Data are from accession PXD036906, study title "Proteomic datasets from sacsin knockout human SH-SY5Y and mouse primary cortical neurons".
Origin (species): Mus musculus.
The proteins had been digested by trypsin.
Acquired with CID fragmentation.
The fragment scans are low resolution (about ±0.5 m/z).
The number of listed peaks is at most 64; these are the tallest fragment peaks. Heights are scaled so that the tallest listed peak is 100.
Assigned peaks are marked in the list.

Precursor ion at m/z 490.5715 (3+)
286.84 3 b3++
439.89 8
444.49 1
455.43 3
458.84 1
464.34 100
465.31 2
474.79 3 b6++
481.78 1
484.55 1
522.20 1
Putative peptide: [TMT6plex]-RADC[Carbamidomethyl]TDSYPR (low, 60%) / something unlisted (low, 40%)
Neutral mass: 1468.693 Da